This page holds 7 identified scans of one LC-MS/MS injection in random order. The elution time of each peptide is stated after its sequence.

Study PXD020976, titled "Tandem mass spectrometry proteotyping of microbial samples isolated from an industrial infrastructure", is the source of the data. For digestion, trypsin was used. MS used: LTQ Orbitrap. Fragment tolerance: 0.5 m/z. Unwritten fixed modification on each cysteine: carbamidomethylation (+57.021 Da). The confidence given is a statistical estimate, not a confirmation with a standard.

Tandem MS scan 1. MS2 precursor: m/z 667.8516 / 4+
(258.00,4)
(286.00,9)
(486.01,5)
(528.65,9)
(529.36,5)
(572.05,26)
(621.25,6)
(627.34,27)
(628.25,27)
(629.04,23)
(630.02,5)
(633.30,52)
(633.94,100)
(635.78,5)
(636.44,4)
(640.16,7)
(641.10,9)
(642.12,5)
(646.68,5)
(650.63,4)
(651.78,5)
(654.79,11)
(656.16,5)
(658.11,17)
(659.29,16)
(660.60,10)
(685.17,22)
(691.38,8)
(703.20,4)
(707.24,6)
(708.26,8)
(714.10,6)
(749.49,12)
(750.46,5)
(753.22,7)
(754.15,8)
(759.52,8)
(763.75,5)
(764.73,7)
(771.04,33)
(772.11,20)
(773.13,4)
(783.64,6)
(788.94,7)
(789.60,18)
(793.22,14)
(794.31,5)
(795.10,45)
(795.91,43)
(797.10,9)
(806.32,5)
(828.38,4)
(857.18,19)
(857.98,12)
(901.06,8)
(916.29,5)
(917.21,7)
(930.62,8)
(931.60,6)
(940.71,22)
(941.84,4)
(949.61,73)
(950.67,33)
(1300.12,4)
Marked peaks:
949.61  y17^2+
633.30  y17^3+
795.10  y22^3+
771.04  b7
572.05  y15^3+ or y10^2+
685.17  y12^2+
940.71  y17-H2O^2+ or y17-NH3^2+
772.11  b7 isotope
857.18  y15^2+
658.11  b6
793.22  y14^2+
749.49  y13^2+
641.10  y5
286.00  b2
901.06  y16^2+
640.16  b6-H2O
753.22  b7-H2O
707.24  b13^2+
642.12  y5 isotope
763.75  b14^2+
650.63  b12^2+
258.00  a2
Likeliest peptide: WVGADELPSESELISEIDGIKRPK - 99%
RT (min): 24.3

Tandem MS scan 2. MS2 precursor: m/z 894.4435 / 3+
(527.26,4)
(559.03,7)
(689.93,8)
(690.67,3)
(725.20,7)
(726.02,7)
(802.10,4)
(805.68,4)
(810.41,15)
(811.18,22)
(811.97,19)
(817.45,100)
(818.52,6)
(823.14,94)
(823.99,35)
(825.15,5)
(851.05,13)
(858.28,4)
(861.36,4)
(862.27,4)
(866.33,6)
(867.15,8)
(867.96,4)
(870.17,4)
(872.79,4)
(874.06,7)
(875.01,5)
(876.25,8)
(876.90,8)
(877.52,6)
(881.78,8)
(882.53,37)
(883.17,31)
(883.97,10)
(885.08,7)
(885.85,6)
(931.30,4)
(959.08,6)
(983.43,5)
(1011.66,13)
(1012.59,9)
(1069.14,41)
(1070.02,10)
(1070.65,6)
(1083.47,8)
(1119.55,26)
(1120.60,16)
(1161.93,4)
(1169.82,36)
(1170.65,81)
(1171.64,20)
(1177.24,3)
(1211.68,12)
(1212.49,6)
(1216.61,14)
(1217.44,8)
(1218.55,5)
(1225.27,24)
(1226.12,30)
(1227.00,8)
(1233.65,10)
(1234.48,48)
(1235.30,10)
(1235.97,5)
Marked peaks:
823.14  y23^3+
1234.48  y23^2+
1069.14  y20^2+
1169.82  y22^2+
1119.55  b10 or y21^2+
1225.27  y23-H2O^2+
810.41  y16^2+
1011.66  y19^2+
867.15  y17^2+
689.93  y13^2+
527.26  b5-H2O
Likeliest peptide: TLQTTDCELGLAFDGDGDRLGVVTK - 99%
RT (min): 22.1

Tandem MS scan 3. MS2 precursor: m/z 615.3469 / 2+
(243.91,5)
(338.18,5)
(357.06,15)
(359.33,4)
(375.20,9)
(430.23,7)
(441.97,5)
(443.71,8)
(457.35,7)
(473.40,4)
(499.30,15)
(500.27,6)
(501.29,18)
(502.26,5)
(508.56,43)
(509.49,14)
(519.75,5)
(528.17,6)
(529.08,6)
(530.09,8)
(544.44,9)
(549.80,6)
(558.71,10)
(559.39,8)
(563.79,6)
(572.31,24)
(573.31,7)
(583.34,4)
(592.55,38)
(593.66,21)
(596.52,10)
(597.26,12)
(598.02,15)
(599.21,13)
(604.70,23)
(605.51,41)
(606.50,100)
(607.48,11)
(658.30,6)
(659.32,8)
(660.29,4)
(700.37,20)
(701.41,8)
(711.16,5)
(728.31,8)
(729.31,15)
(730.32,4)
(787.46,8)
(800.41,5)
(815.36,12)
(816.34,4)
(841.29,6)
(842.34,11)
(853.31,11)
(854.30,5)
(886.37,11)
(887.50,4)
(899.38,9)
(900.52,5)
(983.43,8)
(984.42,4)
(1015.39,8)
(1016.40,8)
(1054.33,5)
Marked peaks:
606.50  p-H2O^2+
508.56  y10^2+
572.31  y6
700.37  y7
501.29  y5
499.30  y10-H2O^2+
729.31  b7
815.36  y8
886.37  y9
853.31  b9-H2O
558.71  y11^2+
530.09  b5
443.71  y9^2+
430.23  y4
573.31  y6 isotope
658.30  b6
800.41  b8
730.32  b7 isotope
887.50  y9 isotope
816.34  y8 isotope
Likeliest peptide: LTEADKAAALAR - 99%
RT (min): 10.2

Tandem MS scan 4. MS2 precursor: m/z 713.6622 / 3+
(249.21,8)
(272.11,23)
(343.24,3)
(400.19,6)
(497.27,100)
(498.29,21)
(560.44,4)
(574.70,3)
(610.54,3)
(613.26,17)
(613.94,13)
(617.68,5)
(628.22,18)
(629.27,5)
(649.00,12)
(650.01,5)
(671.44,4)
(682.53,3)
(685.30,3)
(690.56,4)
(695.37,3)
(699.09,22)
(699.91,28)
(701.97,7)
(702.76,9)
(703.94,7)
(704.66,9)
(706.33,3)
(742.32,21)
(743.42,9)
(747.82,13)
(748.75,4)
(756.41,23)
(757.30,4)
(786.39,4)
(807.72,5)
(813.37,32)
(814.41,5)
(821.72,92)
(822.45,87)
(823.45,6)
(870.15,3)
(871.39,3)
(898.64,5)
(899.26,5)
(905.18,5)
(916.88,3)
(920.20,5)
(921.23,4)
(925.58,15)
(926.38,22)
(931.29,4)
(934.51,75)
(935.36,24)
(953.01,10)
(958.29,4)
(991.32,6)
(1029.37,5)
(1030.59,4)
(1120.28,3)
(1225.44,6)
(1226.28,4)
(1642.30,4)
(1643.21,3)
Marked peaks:
497.27  y5
821.72  b15^2+ or y16^2+
934.51  b18^2+
272.11  y2
756.41  b14^2+
699.09  b13^2+
498.29  y5 isotope
742.32  y7
628.22  y6
925.58  b18-H2O^2+
747.82  b14-NH3^2+ or b14-H2O^2+
953.01  y18^2+
743.42  y7 isotope
991.32  b10
400.19  y4
629.27  y6 isotope
617.68  b12^2+
610.54  y11^2+
574.70  y10^2+
343.24  y3
Likeliest peptide: AYYVSAHGAAENYNMPGAPR - 99%
RT (min): 14.1

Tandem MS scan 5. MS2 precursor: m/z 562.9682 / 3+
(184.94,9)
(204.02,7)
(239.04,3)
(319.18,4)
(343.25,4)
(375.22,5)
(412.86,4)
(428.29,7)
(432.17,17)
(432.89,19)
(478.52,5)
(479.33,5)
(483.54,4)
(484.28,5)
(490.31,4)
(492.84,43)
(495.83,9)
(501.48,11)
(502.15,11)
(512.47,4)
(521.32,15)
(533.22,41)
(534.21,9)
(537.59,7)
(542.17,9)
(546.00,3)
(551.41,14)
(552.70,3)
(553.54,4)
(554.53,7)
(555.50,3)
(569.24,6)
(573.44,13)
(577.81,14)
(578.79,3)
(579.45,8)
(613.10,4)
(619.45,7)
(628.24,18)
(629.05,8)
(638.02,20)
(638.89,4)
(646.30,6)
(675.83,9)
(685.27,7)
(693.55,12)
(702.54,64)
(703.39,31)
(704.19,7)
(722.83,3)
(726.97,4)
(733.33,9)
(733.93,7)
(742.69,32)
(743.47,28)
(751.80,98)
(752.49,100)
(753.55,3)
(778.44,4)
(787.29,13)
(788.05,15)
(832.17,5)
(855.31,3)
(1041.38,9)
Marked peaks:
751.80  y14^2+
702.54  y13^2+
492.84  b9^2+
533.22  y5
742.69  b14^2+
638.02  y12^2+
628.24  b12^2+ or y6-H2O
432.17  y4
521.32  b10^2+
577.81  b11^2+
573.44  y11^2+
787.29  y15^2+
534.21  y5 isotope
675.83  b13-H2O^2+
1041.38  b10
542.17  b5
733.33  b14-H2O^2+
184.94  b2
428.29  b8^2+
204.02  y2
646.30  y6
319.18  y3
855.31  b8
Likeliest peptide: LAVEEANKEGLTIDGK - 99%
RT (min): 13.6

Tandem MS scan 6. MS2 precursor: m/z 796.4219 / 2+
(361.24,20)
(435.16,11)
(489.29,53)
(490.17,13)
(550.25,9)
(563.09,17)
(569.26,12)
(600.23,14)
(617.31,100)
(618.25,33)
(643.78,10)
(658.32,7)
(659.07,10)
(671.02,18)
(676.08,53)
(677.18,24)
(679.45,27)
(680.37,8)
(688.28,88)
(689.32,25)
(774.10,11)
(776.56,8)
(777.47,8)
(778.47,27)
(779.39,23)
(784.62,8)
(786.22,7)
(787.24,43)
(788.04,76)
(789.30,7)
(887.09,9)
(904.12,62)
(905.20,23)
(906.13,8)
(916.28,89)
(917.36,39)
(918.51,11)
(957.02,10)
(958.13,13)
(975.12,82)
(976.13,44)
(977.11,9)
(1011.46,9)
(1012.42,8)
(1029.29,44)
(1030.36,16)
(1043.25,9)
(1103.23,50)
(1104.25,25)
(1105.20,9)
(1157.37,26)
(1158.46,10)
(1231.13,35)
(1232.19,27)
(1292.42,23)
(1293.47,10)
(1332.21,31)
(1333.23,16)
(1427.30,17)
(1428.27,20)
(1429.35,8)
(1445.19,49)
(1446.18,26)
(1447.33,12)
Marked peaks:
617.31  y5
916.28  y8
688.28  y6
975.12  b9
788.04  p-NH3^2+
904.12  b8
489.29  y4
676.08  b6
1103.23  b10
1029.29  y9
976.13  b9 isotope
787.24  p-H2O^2+
917.36  y8 isotope
1231.13  b11
618.25  y5 isotope
1332.21  b12
1232.19  b11 isotope
679.45  y12^2+
1157.37  y10
1104.25  b10 isotope
689.32  y6 isotope
677.18  b6 isotope
905.20  b8 isotope
671.02  y6-NH3
563.09  b5
1030.36  y9 isotope
1333.23  b12 isotope
958.13  b9-NH3
490.17  y4 isotope
774.10  b7-NH3
435.16  b4
643.78  y11^2+
1158.46  y10 isotope
659.07  b6-NH3
887.09  b8-NH3
Likeliest peptide: AYAEQLDLAQQTLK - 99%
RT (min): 18.8

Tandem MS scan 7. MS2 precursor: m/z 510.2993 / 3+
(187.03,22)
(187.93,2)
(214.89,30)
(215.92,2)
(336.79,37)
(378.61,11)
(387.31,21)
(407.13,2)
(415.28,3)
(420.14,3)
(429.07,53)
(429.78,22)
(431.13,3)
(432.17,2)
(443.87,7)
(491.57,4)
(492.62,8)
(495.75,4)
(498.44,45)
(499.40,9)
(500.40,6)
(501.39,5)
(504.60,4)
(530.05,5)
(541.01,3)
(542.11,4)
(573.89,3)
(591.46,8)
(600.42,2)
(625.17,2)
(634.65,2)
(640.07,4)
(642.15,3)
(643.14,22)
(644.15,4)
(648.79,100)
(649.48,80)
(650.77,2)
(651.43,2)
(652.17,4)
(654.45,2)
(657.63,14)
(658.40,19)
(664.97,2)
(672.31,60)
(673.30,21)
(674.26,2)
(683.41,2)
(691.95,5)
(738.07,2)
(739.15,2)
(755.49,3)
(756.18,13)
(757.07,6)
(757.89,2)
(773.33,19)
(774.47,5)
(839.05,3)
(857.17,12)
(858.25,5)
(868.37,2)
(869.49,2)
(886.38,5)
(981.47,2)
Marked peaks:
648.79  y12-H2O^2+
672.31  y6
429.07  b8^2+
336.79  y6^2+
214.89  b2
643.14  b6
187.03  a2
387.31  y7^2+
673.30  y6 isotope
773.33  y7
657.63  y12^2+
756.18  b7
857.17  b8
757.07  b7 isotope
774.47  y7 isotope
691.95  b13^2+
858.25  b8 isotope
530.05  b5
886.38  y8
644.15  b6 isotope
420.14  b8-H2O^2+
431.13  b4
981.47  y9-H2O
625.17  b6-H2O
Likeliest peptide: DVDTVLLTPTLLTK - 99%
RT (min): 28.1